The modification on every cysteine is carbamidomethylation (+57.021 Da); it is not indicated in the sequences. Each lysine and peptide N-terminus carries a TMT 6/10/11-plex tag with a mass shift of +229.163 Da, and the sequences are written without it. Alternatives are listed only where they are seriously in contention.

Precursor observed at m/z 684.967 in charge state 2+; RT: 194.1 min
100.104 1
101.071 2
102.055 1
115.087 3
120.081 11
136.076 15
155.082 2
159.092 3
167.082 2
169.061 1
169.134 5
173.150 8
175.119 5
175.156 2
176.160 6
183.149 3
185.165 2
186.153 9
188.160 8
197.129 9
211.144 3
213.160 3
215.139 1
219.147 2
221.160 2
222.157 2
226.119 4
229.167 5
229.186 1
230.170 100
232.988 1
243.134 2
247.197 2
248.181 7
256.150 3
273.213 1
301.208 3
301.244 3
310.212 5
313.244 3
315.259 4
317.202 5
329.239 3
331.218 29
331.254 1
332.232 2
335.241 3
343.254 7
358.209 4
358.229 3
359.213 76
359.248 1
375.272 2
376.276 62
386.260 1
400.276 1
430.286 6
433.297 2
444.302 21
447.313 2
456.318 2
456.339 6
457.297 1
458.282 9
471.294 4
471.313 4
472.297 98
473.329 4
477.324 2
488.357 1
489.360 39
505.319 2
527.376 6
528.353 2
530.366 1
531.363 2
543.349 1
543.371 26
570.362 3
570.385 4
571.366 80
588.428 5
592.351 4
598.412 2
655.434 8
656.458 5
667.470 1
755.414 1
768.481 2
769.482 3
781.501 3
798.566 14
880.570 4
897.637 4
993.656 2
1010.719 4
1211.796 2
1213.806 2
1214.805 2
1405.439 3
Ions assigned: 376.276 -> y1; 489.360 -> y2; 588.428 -> y3; 798.566 -> y5; 897.637 -> y6; 1010.719 -> y7; 359.213 -> b1; 472.297 -> b2; 571.366 -> b3; 781.501 -> b5; 880.570 -> b6; 993.656 -> b7; 359.248 -> y1-NH3; 667.470 -> y4-H2O; 331.218 -> a1; 444.302 -> a2; 543.371 -> a3; 169.134 -> internal PV-CO; 183.149 -> internal LP-CO; 185.165 -> internal LV-CO; 197.129 -> internal PV; 211.144 -> internal LP; 213.160 -> internal LV; 310.212 -> internal VLP; 102.055 -> imm. E; 230.170 -> tag ion
Peptide candidates:
* ELVLPVLK 99%
PTMs: only the fixed ones | Monoisotopic mass: 1367.9158 Da | Intensity explained: 70% | Bonds covered: 6 of 7 | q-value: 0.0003 | Order not shown by the fragments: L4-P5

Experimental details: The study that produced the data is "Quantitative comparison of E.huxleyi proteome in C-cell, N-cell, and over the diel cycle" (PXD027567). The sample was sourced from Emiliania huxleyi. The enzyme used for digestion was trypsin. Recorded with HCD fragmentation (instrument: Q Exactive HF).